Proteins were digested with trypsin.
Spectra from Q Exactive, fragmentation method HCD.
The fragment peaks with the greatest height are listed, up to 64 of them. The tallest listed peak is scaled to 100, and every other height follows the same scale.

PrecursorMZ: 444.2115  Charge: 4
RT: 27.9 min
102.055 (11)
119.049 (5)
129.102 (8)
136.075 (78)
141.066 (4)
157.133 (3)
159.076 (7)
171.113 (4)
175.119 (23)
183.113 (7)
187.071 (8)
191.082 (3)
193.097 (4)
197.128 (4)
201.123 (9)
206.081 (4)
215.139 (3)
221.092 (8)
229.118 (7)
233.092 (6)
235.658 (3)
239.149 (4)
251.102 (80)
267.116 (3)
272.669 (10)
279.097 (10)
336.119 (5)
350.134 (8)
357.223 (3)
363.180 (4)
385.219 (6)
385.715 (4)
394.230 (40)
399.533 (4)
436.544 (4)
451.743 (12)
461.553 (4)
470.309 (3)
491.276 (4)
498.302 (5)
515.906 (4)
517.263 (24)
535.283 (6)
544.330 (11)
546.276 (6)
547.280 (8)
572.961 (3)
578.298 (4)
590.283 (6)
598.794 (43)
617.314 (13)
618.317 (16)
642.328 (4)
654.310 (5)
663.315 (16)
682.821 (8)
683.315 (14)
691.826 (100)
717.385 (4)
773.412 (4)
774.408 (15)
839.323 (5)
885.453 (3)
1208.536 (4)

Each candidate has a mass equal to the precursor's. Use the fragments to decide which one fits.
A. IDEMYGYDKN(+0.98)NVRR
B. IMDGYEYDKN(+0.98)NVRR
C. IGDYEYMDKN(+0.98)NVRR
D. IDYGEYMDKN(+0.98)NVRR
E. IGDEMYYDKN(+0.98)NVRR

Answer: D, IDYGEYMDKN(+0.98)NVRR. Per candidate, the matched b and y ions number 7 for A, 5 for B, 10 for C, 13 for D and 6 for E.

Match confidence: almost certain, 98%
Interpreted peaks: 102.055 (Imm-E), 136.075 (Imm-Y), 159.076 (int(GE-28)), 175.119 (y1), 187.071 (int(GE)), 193.097 (int(YG-28)), 201.123 (a2), 221.092 (int(YG)), 229.118 (b2), 251.102 (int(DY-28)), 272.669 (y4^2), 279.097 (int(DY)), 336.119 (int(DYG)), 350.134 (int(YGE)), 385.715 (y6-17^2), 394.230 (y6^2), 399.533 (y9^3), 451.743 (y7^2), 461.553 (y11^3), 515.906 (y12^3), 517.263 (y8^2), 544.330 (y4), 590.283 (y9-17^2), 598.794 (y9^2), 642.328 (y5-17), 654.310 (y10-18^2), 663.315 (y10^2), 682.821 (y11-18^2), 683.315 (y11-17^2), 691.826 (y11^2), 885.453 (y7-17)